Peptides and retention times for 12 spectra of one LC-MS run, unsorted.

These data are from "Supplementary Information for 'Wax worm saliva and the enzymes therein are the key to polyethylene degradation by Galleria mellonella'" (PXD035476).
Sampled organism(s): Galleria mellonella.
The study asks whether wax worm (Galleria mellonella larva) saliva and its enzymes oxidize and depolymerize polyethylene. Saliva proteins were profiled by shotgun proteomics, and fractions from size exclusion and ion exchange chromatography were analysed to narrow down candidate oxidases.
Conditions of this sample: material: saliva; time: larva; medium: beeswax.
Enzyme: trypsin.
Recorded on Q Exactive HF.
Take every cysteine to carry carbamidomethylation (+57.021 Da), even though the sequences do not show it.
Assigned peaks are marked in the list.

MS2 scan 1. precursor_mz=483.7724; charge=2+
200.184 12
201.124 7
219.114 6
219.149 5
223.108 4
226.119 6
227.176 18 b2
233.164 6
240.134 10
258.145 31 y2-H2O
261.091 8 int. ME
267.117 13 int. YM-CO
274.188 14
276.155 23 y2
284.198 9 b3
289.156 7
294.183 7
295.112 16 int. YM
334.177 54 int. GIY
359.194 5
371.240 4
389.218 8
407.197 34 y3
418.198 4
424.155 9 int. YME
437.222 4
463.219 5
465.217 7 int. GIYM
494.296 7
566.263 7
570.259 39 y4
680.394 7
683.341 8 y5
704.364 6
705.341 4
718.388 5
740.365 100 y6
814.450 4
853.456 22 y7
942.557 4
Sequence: LIGIYMEK
Estimated probability: 0.99
RT (min): 31.9

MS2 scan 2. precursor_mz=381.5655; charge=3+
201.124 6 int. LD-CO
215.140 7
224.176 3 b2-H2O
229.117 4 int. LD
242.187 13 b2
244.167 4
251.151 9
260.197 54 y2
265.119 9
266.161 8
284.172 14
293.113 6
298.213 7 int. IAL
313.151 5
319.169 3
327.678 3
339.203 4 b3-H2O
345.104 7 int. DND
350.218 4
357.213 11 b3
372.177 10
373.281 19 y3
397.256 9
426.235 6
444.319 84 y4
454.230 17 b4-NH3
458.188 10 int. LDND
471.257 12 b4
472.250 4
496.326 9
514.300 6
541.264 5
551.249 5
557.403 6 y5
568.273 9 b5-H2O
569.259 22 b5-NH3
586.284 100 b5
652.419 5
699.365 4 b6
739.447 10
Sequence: KLDNDIALLK
Estimated probability: 0.99
Further peaks fit a co-eluting peptide: YELSGVVLHK (3+, m/z 382.22): 284.172 y2, 293.113 b2, 397.256 y3, 496.326 y4, 652.419 y6, 739.447 y7
RT (min): 26.1

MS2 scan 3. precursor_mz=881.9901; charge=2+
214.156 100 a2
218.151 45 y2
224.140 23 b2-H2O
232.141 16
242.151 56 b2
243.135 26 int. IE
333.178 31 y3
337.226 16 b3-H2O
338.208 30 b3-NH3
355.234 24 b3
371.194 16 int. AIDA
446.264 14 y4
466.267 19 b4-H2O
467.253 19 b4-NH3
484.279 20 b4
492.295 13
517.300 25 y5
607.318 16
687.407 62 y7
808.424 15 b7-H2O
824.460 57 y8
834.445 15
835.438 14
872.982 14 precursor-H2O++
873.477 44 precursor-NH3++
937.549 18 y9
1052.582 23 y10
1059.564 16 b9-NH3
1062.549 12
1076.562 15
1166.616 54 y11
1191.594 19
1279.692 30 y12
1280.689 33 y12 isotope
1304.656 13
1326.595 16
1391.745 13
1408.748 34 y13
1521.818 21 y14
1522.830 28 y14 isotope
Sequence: QIIELNDIHGLAIDAK
Estimated probability: 0.99
RT (min): 47.3

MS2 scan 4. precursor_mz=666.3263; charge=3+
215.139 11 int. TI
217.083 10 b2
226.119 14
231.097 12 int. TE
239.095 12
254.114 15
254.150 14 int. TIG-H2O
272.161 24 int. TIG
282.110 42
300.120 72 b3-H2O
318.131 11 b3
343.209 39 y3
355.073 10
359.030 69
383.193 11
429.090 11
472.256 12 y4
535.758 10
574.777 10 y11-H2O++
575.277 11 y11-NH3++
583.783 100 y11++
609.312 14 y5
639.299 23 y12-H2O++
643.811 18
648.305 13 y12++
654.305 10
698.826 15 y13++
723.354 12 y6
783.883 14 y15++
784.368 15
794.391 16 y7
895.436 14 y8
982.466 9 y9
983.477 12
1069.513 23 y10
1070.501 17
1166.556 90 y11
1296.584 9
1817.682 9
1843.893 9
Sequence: DTTIGITEPSSTANHEPAR
Estimated probability: 0.99
RT (min): 21.3

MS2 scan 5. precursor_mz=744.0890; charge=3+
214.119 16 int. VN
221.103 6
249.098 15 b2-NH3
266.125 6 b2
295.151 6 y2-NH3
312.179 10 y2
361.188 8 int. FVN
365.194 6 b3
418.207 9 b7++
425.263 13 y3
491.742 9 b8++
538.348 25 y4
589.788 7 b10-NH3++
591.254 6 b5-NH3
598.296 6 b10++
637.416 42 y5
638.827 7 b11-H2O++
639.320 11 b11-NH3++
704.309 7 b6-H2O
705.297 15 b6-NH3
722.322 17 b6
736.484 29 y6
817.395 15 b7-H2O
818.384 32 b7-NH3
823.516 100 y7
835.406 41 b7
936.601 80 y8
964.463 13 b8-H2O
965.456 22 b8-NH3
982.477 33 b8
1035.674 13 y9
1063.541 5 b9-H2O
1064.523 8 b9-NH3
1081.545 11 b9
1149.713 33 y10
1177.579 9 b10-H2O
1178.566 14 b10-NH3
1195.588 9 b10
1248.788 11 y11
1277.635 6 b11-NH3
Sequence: QHVNENLFVNVLSVVILHR
Estimated probability: 0.99
RT (min): 69.3

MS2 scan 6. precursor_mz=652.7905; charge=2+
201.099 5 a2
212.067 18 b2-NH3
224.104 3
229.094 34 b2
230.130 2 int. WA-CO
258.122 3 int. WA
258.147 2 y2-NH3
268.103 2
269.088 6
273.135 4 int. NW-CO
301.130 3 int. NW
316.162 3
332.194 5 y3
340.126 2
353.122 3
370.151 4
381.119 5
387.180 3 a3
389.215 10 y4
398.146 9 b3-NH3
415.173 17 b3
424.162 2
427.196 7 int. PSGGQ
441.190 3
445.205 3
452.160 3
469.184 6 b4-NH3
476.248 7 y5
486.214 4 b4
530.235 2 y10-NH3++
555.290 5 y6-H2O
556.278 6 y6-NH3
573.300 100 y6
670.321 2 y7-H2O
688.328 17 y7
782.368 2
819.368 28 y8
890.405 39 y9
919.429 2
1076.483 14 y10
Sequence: NNWAMDPSGGQK
Estimated probability: 0.99
RT (min): 18.7

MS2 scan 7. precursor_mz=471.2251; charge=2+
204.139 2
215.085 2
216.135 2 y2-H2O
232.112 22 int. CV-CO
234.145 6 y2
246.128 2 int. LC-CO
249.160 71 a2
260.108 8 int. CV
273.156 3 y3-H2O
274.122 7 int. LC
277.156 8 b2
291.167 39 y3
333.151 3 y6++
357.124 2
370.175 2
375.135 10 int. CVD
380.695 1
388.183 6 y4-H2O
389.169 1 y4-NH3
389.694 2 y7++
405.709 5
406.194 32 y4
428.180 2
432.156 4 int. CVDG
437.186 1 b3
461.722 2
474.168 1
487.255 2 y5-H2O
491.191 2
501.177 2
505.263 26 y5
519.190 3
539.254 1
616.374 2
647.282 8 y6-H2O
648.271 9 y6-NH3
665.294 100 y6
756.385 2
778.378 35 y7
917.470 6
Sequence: YLCVDGSK
Estimated probability: 0.99
RT (min): 11.7

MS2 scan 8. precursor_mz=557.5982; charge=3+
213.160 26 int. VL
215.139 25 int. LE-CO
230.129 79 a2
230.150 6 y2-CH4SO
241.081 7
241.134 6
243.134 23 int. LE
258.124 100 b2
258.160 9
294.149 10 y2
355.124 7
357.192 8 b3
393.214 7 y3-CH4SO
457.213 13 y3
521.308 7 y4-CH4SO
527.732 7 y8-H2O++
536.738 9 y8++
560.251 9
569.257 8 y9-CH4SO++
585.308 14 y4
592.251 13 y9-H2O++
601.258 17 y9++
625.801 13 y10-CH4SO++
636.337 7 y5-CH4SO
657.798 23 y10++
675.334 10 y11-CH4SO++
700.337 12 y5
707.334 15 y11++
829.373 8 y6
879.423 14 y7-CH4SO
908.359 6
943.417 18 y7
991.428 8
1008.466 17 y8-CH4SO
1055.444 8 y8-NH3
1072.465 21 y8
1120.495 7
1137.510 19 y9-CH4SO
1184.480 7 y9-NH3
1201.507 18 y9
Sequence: AWVLEENEDKYM[+15.9949]K
Estimated probability: 0.99
RT (min): 26.3

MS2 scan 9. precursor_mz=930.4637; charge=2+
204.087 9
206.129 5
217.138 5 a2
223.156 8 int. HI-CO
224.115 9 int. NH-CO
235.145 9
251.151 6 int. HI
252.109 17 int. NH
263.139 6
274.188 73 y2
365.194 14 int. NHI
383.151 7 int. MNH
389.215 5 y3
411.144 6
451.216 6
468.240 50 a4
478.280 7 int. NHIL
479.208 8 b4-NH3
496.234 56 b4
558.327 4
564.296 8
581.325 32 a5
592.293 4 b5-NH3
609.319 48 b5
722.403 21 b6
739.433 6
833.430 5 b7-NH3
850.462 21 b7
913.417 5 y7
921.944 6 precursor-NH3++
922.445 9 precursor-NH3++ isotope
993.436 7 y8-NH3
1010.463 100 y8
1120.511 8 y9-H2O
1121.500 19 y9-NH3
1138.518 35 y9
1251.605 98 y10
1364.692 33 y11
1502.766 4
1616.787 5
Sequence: LMNHILQPTMYEDVR
Estimated probability: 0.99
RT (min): 38.9

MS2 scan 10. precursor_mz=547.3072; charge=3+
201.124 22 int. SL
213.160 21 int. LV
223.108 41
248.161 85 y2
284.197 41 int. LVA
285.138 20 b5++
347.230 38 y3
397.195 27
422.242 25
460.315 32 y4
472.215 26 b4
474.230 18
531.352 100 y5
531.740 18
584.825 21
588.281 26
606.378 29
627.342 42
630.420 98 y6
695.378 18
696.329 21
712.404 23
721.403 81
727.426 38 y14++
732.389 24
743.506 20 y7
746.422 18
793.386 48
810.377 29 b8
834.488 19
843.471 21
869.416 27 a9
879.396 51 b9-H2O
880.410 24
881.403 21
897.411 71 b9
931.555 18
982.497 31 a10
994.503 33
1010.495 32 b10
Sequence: GEERPPSGSLVALVTK
Estimated probability: 0.99
RT (min): 32.7

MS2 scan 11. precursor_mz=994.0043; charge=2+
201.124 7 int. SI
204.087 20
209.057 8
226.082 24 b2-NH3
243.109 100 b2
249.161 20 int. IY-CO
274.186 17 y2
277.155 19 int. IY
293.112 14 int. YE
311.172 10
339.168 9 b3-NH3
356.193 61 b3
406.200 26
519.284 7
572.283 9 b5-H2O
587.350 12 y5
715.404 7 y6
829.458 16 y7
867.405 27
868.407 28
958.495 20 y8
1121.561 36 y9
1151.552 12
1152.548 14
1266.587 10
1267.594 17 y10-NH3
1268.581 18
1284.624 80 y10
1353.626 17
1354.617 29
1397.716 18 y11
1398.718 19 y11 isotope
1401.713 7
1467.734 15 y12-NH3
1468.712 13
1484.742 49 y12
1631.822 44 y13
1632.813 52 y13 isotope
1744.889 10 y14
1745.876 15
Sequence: NQIFSIYYENQALEVR
Estimated probability: 0.99
RT (min): 58.4

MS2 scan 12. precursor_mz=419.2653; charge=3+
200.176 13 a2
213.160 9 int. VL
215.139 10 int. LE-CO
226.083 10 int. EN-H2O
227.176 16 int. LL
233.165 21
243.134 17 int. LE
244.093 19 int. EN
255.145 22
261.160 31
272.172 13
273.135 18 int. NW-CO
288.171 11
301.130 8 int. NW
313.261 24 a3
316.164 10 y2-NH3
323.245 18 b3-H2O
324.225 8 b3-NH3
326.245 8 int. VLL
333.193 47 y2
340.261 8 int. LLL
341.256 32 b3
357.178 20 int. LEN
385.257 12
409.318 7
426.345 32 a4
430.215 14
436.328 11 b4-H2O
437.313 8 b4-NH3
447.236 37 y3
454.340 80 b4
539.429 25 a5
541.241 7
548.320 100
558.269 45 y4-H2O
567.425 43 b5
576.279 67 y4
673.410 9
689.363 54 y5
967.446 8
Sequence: KVLLLLENWK
Estimated probability: 0.99
RT (min): 44.7